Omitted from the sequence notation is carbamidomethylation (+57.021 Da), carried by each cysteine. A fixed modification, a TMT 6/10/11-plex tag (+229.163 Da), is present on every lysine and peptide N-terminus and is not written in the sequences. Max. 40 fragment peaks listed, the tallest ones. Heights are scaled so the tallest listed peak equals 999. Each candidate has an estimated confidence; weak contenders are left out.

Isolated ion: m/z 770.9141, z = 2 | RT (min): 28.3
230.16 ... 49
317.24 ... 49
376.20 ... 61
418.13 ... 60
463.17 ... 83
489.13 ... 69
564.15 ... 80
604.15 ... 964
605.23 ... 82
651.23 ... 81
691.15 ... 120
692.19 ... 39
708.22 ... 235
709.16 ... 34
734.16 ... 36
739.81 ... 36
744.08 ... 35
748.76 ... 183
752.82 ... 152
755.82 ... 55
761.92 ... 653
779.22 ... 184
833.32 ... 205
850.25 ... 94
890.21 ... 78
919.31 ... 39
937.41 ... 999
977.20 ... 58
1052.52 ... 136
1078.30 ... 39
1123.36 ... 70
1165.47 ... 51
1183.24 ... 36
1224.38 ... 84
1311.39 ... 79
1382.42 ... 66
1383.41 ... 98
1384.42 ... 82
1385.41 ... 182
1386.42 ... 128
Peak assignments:
376.20,y1 +K
463.17,y2 +S
564.15,y3 +T
651.23,y4 +S
708.22,y5 +G
779.22,y6 +A
850.25,y7 +A
937.41,y8 +S
1052.52,y9 +D
1123.36,y10 +A
1224.38,y11 +T
418.13,b2 +ST
489.13,b3 +A
604.15,b4 +D
691.15,b5 +S
890.21,b8 +AAG
977.20,b9 +S
1078.30,b10 +T
1165.47,b11 +S
919.31,y8-H2O
744.08,b6-H2O
734.16,a6
833.32,b7 or y7-NH3
761.92,prec-H2O²⁺
605.23,b4 13C
692.19,b5 13C
709.16,y5 13C
What it could be:
1. STADSAAGSTSK, probability 0.99
Modifications: only the fixed ones; Chemical formula: C57[13C]8H111N15[15N]2O25; Theoretical neutral mass: 1539.8146 Da; Explained intensity: 80%; Protein: Girdin (Ccdc88a, Q5SNZ0); Organism: Mus musculus; Measured neutral mass: 1539.814 Da

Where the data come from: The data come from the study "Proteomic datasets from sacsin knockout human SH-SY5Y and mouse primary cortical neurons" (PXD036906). Species sampled: Mus musculus. The proteins were cleaved with trypsin. Precursors were fragmented using CID. Fragments were measured at unit resolution, so match them within 0.5 m/z.